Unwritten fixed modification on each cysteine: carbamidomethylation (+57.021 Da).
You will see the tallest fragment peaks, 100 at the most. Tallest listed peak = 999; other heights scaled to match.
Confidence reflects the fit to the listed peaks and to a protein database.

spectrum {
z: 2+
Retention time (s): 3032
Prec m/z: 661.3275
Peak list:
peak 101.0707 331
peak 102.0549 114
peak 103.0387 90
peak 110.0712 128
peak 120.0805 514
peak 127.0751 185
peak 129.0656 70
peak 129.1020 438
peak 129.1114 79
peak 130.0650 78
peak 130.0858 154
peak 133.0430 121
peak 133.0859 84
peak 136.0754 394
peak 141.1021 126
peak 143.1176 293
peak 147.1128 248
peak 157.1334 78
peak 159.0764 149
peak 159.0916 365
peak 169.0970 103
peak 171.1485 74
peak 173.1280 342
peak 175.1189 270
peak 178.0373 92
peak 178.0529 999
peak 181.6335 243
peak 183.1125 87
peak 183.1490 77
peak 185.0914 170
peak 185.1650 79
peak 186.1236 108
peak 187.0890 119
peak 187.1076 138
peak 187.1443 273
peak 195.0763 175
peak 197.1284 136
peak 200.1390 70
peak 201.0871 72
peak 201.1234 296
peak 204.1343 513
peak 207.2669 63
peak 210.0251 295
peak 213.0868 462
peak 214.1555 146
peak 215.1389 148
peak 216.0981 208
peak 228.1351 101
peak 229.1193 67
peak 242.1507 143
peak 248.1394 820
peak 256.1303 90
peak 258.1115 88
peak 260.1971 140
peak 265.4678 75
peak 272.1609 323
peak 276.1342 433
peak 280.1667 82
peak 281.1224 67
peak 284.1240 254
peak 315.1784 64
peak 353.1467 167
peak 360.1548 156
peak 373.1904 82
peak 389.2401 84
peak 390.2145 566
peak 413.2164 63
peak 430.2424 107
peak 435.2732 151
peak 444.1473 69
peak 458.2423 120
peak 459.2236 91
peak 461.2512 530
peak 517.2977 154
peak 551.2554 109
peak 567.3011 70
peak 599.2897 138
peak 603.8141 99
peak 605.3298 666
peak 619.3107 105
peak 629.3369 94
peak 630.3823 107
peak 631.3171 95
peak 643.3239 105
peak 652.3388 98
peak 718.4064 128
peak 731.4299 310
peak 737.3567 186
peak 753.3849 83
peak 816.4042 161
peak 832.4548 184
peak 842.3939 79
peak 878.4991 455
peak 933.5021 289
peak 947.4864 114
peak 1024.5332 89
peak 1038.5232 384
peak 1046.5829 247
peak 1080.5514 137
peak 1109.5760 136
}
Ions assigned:
y1 147.1128
y2 260.1971
y3 389.2401
y4 517.2977
y5 630.3823
y6 731.4299
y7 878.4991
y8 1038.5232
y9 1109.5760
y10^2 603.8141
b2 213.0868
b3 284.1240
y1-H2O 129.1020
y1-NH3 130.0858
b2-H2O 195.0763
a2 185.0914
a3 256.1303
immonium Q 101.0707
immonium E 102.0549
immonium F 120.0805
immonium C(cam) 133.0430
Suggested sequence: (+27.99)-SPACFTLQELK, 75% or S(+27.99)PACFTLQELK, 15%

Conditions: This one is from Mus musculus. Conditions of this sample: material: keratinocytes; genotype: Cre-inducible TurboID-MAP3K1 transgenic. Cleaved with trypsin. Instrument: Orbitrap Eclipse, HCD.